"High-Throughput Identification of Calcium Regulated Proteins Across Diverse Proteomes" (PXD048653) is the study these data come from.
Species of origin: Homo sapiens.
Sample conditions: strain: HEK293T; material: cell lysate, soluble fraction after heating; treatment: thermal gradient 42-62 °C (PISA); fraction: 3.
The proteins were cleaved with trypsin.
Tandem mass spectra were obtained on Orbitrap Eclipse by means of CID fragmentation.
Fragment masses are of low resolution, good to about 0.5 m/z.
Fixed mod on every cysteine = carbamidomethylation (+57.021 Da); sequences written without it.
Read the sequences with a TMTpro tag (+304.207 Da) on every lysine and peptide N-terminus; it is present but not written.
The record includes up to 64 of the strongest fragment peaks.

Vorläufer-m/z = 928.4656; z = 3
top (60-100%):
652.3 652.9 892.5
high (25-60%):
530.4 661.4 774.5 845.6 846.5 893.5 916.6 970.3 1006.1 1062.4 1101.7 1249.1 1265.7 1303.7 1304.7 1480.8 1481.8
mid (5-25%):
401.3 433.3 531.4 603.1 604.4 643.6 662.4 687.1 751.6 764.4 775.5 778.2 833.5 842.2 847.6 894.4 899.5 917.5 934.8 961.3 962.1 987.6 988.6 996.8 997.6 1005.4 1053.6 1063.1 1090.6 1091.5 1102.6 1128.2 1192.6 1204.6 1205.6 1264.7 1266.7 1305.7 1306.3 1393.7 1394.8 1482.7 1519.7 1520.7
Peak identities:
- 401.3: y3
- 433.3: b1
- 530.4: y4
- 531.4: y4 13C
- 603.1: b8²⁺
- 604.4: b3
- 652.3: b9²⁺
- 661.4: y5
- 662.4: y5 13C
- 751.6: b11-H2O²⁺
- 764.4: b4
- 774.5: y6
- 775.5: y6 13C
- 842.2: b12²⁺
- 845.6: y7
- 846.5: y7 13C
- 892.5: b5
- 893.5: b5 13C
- 899.5: y8-NH3
- 916.6: y8
- 917.5: y8 13C
- 934.8: b14²⁺
- 970.3: b15²⁺
- 987.6: y9
- 996.8: b16-H2O²⁺
- 1005.4: b16²⁺
- 1062.4: b17²⁺
- 1090.6: b7 or y19²⁺
- 1101.7: y10
- 1102.6: y10 13C
- 1204.6: b8
- 1205.6: b8 13C
- 1264.7: y11
- 1303.7: b9
- 1393.7: y12
- 1480.8: y13
- 1519.7: b11
- 1520.7: b11 13C
Ranked matches: {"QGNCQPTNVSEYNAAALMELLR": "99%"}
Elemental formula: C111[13C]7H192N32[15N]2O39S2; Mass error: +1.7 ppm; Bonds covered: 16 of 21; From protein: Angiomotin (AMOT, Q4VCS5); Location: 644-665; Protein's organism: Homo sapiens; Observed mass: 2782.375 Da; Residues whose order the peaks leave open: G2-N3, P6-N8, L20-R22